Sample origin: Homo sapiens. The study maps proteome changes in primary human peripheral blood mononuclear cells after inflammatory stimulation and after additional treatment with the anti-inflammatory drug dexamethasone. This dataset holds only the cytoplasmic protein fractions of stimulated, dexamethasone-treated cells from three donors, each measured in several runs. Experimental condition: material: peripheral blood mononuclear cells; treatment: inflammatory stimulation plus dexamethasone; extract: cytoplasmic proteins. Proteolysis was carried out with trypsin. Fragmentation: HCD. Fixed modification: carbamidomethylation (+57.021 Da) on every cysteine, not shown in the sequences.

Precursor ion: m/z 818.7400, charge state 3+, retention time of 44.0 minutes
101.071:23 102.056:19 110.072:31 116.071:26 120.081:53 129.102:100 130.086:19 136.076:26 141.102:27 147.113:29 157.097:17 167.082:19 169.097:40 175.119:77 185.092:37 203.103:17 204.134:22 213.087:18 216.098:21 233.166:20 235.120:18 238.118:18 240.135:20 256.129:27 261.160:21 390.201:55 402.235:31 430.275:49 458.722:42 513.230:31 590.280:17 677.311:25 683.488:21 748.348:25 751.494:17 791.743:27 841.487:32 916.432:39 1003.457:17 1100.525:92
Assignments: y1 147.113, y2 204.134, y4 390.201, y6 590.280, y7 677.311, y8 748.348, y10 916.432, y10^2 458.722, y11 1003.457, y12 1100.525, b4 402.235, b9 841.487, y1-H2O 129.102, y1-NH3 130.086, int(PSA-H2O) 238.118, int(APA) 240.135, int(PSA) 256.129, imm(E) 102.056
Leading candidate: SSKVPSALAPASQ[+0.9840]EPSPAASAEADGK, uncertain, 60%; alternatively SSKVPSALAPASQEPSPAASAEADGK as its M+1 isotope, outside chance, 30%
Deamidation and a 13C precursor both add about 1 Da.
Protein's organism: Homo sapiens
Precursor neutral mass: 2453.198 Da